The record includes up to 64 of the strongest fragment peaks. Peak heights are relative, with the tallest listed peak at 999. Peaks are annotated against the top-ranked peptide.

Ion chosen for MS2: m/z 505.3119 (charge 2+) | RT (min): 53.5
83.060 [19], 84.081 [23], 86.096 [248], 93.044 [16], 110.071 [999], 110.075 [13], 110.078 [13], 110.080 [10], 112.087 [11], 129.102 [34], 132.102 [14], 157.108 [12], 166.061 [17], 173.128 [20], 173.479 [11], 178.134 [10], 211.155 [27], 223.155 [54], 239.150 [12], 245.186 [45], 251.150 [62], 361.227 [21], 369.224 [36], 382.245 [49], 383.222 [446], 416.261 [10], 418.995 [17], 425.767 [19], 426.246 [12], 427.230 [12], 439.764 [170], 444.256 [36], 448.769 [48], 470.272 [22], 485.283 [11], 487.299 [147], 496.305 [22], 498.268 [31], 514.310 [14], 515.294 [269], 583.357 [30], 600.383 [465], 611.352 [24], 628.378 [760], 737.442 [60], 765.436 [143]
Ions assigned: 132.102 (y1 +I), 245.186 (y2 +L), 382.245 (y3 +H), 444.256 (b4), 515.294 (b5 +A), 628.378 (b6 +I), 765.436 (b7 +H), 383.222 (b7^2), 439.764 (b8^2 +L), 239.150 (b2-NH3), 426.246 (b4-H2O), 427.230 (b4-NH3), 498.268 (b5-NH3), 611.352 (b6-NH3), 416.261 (a4), 487.299 (a5), 600.383 (a6), 737.442 (a7), 496.305 (p-H2O^2), 223.155 (internal IH-CO), 251.150 (internal IH), 86.096 (imm(L/I)), 110.071 (imm(H)), 112.087 (imm(R-NH3))
Hits:
1. RVTSAIHLI, probability 99%
Modifications: none
Precursor error: +1.2 ppm
Cleavages seen: 5 of 8
Protein: 60S ribosomal export protein NMD3 (NMD3, Q96D46)
Precursor neutral mass: 1008.609 Da

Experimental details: The sample derives from Homo sapiens. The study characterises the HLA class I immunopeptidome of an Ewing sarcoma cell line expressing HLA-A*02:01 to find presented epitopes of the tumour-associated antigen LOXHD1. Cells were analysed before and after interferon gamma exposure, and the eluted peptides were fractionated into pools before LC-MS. Experimental condition: run type: fraction series; strain: SK-N-MC expressing HLA-A*02:01; material: cells; health: Ewing sarcoma; treatment: interferon gamma; dose: 100 IU/mL; time: 24 h; extract: HLA class I peptides (bb7.2 immunoprecipitation); fraction: 2. Enzyme: none (no digestion step). Run on Orbitrap Fusion, fragmented with HCD.